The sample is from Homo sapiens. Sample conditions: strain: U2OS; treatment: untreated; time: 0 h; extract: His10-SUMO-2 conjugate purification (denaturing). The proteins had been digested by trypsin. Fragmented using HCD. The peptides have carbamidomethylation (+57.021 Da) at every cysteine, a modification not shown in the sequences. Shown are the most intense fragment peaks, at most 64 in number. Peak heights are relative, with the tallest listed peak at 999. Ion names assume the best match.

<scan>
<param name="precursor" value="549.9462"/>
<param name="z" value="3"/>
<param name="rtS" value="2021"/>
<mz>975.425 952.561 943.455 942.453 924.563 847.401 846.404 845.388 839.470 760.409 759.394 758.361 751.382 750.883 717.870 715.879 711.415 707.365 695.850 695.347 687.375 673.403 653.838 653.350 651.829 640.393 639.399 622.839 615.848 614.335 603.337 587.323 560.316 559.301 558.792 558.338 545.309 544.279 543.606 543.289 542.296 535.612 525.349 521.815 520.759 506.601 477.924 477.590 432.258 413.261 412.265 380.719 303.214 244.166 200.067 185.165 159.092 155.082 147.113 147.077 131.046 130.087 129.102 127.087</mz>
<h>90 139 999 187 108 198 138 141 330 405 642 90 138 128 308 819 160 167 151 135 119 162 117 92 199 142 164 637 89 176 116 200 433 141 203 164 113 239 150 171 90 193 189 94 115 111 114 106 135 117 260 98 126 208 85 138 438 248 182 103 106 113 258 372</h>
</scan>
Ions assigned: y1 +K 147.113, y2 +R 303.214, y3 +E 432.258, y4 +Q 560.316, y5 +L 673.403, y6^2 +S 380.719, y9^2 +RQE 587.323, y10^2 +A 622.839, y11^2 +W 715.879, y11^3 477.590, y12^2 +S 759.394, y12^3 506.601, b1 +[Carbamyl]-S 131.046, b8 975.425, y1-H2O 129.102, y1-NH3 130.087, y4-NH3 543.289, y11-NH3^2 707.365, y12-NH3^2 750.883, b2-H2O 200.067, imm(W) 159.092, y11^3 iso1 477.924, y12-NH3^2 iso1 751.382
Assignment: [Carbamyl]-SSWARQESLQERK - confident
Error: +2.6 ppm; Explained intensity: 41%; Bonds covered: 10 of 12; Protein's organism: Homo sapiens